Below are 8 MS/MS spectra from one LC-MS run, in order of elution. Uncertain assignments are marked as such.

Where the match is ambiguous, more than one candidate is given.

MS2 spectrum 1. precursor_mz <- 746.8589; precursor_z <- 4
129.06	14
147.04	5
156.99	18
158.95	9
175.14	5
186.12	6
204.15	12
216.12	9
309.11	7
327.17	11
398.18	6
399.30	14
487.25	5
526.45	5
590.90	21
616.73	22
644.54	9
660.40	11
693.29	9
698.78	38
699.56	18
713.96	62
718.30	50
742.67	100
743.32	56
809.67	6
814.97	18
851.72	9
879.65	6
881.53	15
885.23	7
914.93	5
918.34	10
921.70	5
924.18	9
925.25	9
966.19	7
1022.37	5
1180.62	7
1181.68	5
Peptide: QSQAQSKPTT[Phospho]PEKAELPNGDHAQSGLGK (confidence 55%); or QSQAQS[Phospho]KPTTPEKAELPNGDHAQSGLGK (confidence 20%); or QSQAQSKPT[Phospho]TPEKAELPNGDHAQSGLGK (confidence 10%)
Protein: Brefeldin A-inhibited guanine nucleotide-exchange protein 2 (Arfgef2, A2A5R2)
Observed mass: 2983.406 Da
Ions assigned (top candidate):
  742.67 p-H2O^4
  743.32 y21^3 or b21-H3PO4^3
  616.73 y18^3
  590.90 y12^2
  814.97 y23^3
  881.53 y25^3
  129.06 y1-H2O
  399.30 y8^2
  204.15 y2
  327.17 b3-NH3
  660.40 y7
  644.54 y19-H3PO4^3
  216.12 b2
  924.18 y26^3 or y18^2
  1180.62 y12
  966.19 y19-H3PO4^2
  398.18 b4-NH3
  809.67 b23-H3PO4^3
  186.12 y2-H2O
  147.04 y1
  1181.68 y12 isotope

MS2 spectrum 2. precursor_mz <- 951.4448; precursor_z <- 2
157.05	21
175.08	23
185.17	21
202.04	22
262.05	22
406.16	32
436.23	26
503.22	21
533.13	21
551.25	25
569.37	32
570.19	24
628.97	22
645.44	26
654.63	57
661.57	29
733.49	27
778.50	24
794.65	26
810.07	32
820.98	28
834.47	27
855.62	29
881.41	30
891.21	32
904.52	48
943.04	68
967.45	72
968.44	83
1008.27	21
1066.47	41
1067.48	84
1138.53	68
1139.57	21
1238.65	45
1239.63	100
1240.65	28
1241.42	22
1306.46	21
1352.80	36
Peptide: SFNSNLTAVSSSHYGSSR selected as M+1 (confidence 90%)
Mods: none
Elemental formula: C79H121N25O30
Protein: Isoform 2 of Erbin (Erbin, Q80TH2-2)
Observed mass: 1900.875 Da (M+1 peak)
Ions assigned:
  967.45 y9
  1238.65 y12
  1066.47 y10
  406.16 y4
  569.37 y5
  733.49 y14^2
  436.23 b4
  645.44 b6-H2O
  551.25 y5-H2O
  175.08 y1
  262.05 y2
  157.05 y1-H2O
  533.13 b5-NH3

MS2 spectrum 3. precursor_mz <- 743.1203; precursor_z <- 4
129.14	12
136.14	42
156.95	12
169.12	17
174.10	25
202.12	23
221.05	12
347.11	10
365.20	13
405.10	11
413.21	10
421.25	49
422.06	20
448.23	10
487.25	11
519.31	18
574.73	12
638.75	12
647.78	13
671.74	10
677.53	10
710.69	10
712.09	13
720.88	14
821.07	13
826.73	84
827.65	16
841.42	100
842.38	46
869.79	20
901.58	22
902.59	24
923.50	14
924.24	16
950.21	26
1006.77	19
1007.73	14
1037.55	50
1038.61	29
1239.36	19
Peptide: NSYGAPAEDIKQN[Deamidated]QVSTQPVPQEPSRK (confidence 30%); or NSYGAPAEDIKQNQ[Deamidated]VSTQPVPQEPSRK (confidence 20%); or NSYGAPAEDIKQ[Deamidated]NQVSTQPVPQEPSRK (confidence 20%); or NSYGAPAEDIKQNQVSTQ[Deamidated]PVPQEPSRK (confidence 10%)
Protein: Catenin delta-2 (Ctnnd2, O35927)
Observed mass: 2968.452 Da
Ions assigned (top candidate):
  841.42 y7
  826.73 y22^3
  1037.55 y9
  421.25 y7^2
  842.38 y7 isotope
  136.14 Y immonium
  1038.61 y9 isotope
  174.10 a2
  202.12 b2
  1239.36 y22^2
  519.31 y9^2
  923.50 y8-NH3 or y25^3
  365.20 b3
  129.14 y1-H2O
  405.10 b4-NH3
  487.25 y4
  677.53 y12^2
  347.11 b3-H2O

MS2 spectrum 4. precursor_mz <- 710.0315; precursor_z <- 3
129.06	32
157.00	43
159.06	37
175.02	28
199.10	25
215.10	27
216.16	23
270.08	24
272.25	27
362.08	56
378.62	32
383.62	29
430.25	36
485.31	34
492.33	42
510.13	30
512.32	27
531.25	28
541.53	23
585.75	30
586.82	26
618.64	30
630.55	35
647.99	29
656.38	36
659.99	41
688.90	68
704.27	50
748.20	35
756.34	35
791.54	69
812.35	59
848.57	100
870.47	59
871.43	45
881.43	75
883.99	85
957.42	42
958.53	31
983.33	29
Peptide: GRISVSLQEEASGGPQTASPR selected as M+1 (confidence 90%)
Mods: none
Elemental formula: C87H147N29O33
Protein: Patatin-like phospholipase domain-containing protein 6 (Pnpla6, Q3TRM4)
Observed mass: 2127.073 Da (M+1 peak)
Ions assigned:
  870.47 y9
  157.00 y1-H2O
  957.42 y10 or y19^2
  430.25 y4
  756.34 y7
  585.75 b11^2
  531.25 y5
  175.02 y1
  272.25 y2
  541.53 b10-H2O^2

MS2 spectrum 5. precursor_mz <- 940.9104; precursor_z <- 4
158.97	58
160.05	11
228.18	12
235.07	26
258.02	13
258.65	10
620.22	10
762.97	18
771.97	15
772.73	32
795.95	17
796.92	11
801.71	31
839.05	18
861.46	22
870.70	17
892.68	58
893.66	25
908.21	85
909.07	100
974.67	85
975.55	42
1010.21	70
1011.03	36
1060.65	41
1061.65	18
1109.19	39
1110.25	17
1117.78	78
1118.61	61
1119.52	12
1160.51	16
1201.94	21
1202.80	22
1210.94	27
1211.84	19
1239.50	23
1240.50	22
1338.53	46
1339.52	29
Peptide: HPSWEEEDDGGVWNTAGSQGSTSSHNSASWGQGGKK selected as M+3 (confidence 85%)
Mods: none
Elemental formula: C157H225N49O60
Protein: Trinucleotide repeat-containing gene 6B protein (Tnrc6b, Q8BKI2)
Observed mass: 3759.612 Da (M+3 peak)
Ions assigned:
  974.67 y20^2
  1117.78 y23^2
  1010.21 y21^2 or b8
  158.97 W immonium
  1338.53 b12
  1060.65 y22^2
  1339.52 b12 isotope
  1210.94 y24^2
  235.07 b2
  1239.50 b11
  1240.50 b11 isotope
  762.97 b13^2
  870.70 b15^2
  258.02 y2-NH3

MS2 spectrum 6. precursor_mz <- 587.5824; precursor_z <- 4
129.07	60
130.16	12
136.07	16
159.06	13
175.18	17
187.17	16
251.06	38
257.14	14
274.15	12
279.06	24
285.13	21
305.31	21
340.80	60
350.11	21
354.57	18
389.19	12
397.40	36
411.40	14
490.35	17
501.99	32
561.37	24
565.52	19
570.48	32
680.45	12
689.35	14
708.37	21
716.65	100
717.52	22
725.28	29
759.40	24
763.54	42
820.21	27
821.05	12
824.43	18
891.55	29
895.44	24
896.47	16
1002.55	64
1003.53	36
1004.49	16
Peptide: AKGRVPVLSWIHPESQATITR selected as M+1 (confidence 99%)
Mods: none
Elemental formula: C105H172N32O29
Protein: Phosphatidylinositol-3-phosphate phosphatase MTMR1 (Mtmr1, Q9Z2C4)
Observed mass: 2346.300 Da (M+1 peak)
Ions assigned:
  716.65 y19^3
  1002.55 y9
  129.07 b3^2
  763.54 y13^2
  1003.53 y9 isotope
  501.99 y9^2
  570.48 y10^2
  891.55 b9-NH3
  820.21 y14^2
  561.37 y5
  759.40 y7-NH3 or y20^3
  305.31 b6^2
  708.37 b7
  175.18 y1
  490.35 y4
  257.14 b3
  411.40 b8^2
  689.35 y6
  159.06 W immonium
  389.19 y3
  680.45 a7

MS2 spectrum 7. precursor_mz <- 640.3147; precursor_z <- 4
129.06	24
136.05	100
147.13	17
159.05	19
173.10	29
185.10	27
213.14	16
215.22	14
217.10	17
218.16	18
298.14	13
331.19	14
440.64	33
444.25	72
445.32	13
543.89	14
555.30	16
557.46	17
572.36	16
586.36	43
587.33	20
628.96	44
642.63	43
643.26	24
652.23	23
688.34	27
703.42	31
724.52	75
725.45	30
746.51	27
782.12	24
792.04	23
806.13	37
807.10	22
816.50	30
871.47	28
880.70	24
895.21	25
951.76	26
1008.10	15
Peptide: KQYVGAAHGMAGIYYMLMQPEAK selected as M+1 (confidence 99%)
Mods: none
Elemental formula: C115H177N29O31S3
Protein: LanC-like protein 2 (Lancl2, Q9JJK2)
Observed mass: 2557.230 Da (M+1 peak)
Ions assigned:
  136.05 Y immonium
  724.52 b14^2
  444.25 y4
  586.36 b12^2
  642.63 b13^2
  806.13 b15^2
  703.42 y6
  816.50 y7
  871.47 b16^2
  129.06 y1-H2O or b2^2
  218.16 y2
  147.13 y1
  555.30 y5-NH3
  572.36 y5
  445.32 y4 isotope

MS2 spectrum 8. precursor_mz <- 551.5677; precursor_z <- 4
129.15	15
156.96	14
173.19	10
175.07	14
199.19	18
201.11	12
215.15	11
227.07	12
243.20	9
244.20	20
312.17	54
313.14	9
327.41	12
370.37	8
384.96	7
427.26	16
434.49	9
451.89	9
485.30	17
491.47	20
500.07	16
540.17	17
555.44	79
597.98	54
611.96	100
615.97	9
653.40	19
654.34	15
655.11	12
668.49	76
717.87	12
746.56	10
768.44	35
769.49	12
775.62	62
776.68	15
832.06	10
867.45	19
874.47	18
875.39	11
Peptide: AEIRRQGGIQLLVDLLDHR selected as M+1 (confidence 99%)
Mods: none
Elemental formula: C95H164N32O28
Protein: Catenin delta-2 (Ctnnd2, O35927)
Observed mass: 2202.242 Da (M+1 peak)
Ions assigned:
  611.96 b11^2
  555.44 b10^2
  775.62 b14^2
  312.17 y2
  768.44 y6
  491.47 b9^2
  653.40 y5
  867.45 y7
  540.17 y4
  427.26 y3
  175.07 y1
  717.87 b13^2
  769.49 y6 isotope
  327.41 y5^2
  201.11 b2
  173.19 a2
  832.06 b15^2
  384.96 y6^2

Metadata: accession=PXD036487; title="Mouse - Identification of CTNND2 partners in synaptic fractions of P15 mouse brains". Sampled organism(s): Mus musculus. The study seeks binding partners of the synaptic protein CTNND2 (delta-catenin) in developing synapses. Synaptic membrane fractions from postnatal day 15 mouse brains were immunoprecipitated with an anti-CTNND2 antibody or control rabbit IgG, and the bound proteins were identified by LC-MS/MS. The sample: strain: Swiss; material: brain synaptic membrane fraction; time: postnatal day 15. The digestion used trypsin. Fragmentation was carried out by HCD, with Orbitrap Fusion as the instrument. MS2 resolution: low (0.5 m/z tolerance).